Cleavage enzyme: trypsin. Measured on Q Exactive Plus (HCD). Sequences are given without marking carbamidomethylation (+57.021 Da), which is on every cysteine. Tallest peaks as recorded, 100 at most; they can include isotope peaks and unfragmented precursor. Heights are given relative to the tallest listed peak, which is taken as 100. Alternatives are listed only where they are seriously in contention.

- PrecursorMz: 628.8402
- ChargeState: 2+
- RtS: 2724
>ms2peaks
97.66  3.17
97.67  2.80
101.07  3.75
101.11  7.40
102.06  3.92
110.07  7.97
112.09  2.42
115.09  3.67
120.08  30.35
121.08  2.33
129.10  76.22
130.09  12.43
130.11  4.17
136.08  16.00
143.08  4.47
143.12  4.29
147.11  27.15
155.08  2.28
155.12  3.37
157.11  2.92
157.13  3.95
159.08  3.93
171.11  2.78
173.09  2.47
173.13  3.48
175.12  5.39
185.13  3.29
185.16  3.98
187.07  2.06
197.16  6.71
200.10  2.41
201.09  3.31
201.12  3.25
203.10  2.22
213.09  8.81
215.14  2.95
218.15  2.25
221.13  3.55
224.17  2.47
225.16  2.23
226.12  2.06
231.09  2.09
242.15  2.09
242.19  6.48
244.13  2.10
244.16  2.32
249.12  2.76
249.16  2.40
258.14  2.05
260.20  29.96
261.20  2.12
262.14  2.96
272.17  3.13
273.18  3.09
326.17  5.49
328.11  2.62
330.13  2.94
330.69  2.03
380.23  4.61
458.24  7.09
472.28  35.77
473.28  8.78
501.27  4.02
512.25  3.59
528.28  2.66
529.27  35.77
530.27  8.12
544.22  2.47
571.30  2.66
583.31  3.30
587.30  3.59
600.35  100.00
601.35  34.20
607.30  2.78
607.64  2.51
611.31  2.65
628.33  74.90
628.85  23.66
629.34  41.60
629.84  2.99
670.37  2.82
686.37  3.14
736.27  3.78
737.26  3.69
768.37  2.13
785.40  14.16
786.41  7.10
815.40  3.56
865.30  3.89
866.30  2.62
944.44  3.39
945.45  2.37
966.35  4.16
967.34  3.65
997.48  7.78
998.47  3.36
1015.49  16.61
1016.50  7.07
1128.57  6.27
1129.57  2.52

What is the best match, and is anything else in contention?
1. KIAEEVN[Deamidated]PDLK [firm]

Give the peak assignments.
147.11 is y1 | 260.20 is y2 | 472.28 is y4 | 587.30 is y5 | 686.37 is y6 | 815.40 is y7 | 944.44 is y8 | 1015.49 is y9 | 1128.57 is y10 | 242.19 is b2 | 571.30 is b5 | 670.37 is b6 | 785.40 is b7 | 997.48 is b9 | 129.10 is y1-H2O | 130.09 is y1-NH3 | 998.47 is y9-NH3 | 224.17 is b2-H2O | 225.16 is b2-NH3 | 768.37 is b7-NH3 | 101.11 is a1 | 326.17 is internal PDL | 328.11 is internal N[Deamidated]PD | 330.13 is internal AEE | 102.06 is imm. E | 130.11 is y1-H2O+i | 261.20 is y2+i | 473.28 is y4+i | 786.41 is b7+i | 945.45 is y8+i | 1016.50 is y9+i

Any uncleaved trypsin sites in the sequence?
Yes; the enzyme missed 1, after K1.